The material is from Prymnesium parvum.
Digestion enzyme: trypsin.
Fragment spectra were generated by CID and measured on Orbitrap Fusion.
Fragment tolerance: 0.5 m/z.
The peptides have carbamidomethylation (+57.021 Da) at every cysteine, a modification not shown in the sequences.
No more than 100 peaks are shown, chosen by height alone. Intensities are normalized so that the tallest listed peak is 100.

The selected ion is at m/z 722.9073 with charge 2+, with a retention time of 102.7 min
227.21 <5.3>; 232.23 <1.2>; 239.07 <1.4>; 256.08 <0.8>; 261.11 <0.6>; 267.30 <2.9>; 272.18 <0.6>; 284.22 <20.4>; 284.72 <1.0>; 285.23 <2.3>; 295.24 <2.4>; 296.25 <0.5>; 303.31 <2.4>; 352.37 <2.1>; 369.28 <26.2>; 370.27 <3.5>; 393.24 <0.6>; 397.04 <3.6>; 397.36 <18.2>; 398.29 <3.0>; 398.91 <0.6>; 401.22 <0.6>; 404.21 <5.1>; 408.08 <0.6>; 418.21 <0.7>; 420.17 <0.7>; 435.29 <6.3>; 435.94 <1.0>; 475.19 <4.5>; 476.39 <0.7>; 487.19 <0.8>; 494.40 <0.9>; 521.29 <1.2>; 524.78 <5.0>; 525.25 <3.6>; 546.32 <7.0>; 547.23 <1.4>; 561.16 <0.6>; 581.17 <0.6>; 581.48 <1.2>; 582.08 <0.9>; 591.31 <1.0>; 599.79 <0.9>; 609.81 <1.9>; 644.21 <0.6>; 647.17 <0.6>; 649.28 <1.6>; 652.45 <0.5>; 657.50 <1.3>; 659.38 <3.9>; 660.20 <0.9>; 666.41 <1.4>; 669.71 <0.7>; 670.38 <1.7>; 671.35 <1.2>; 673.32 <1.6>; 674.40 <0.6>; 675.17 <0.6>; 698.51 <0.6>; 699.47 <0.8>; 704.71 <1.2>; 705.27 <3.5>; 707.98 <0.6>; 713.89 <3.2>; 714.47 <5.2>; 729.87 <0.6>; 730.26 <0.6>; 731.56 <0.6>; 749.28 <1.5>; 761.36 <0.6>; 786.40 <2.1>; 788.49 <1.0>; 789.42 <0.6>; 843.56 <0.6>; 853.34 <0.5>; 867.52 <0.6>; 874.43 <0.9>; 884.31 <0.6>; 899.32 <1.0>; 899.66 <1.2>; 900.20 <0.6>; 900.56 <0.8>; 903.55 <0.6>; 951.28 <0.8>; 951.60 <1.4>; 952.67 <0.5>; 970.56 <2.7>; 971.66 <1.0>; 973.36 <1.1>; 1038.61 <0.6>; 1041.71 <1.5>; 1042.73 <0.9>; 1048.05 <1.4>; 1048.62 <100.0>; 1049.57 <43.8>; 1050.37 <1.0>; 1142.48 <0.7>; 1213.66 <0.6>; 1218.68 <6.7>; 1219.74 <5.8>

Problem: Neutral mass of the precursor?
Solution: Neutral mass: 1443.800 Da; formula: (m/z − 1.00728) × 2.

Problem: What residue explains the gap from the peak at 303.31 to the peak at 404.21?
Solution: The separation is 100.90, consistent with threonine (T) at residue mass 101.05.

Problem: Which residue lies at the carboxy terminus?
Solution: The residue is arginine (R).

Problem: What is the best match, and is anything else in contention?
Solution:
1. LLGLPYELAATAGR, probability 0.99

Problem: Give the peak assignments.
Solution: y3 303.31; y4 404.21; y5 475.19; y6 546.32; y7 659.38; y10 1048.62; y10++ 524.78; y12 1218.68; b2 227.21; b3 284.22; b4 397.36; b7 786.40; b9 970.56; a4 369.28; precursor-H2O++ 713.89; b4 13C 398.29; y6 13C 547.23; y7 13C 660.20; b9 13C 971.66; y10 13C 1049.57; y12 13C 1219.74

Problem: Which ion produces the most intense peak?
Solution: m/z 1048.62 is labelled y10, which refers to the last 10 residues (PYELAATAGR), charge 1+.

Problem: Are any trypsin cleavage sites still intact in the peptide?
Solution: Zero missed sites.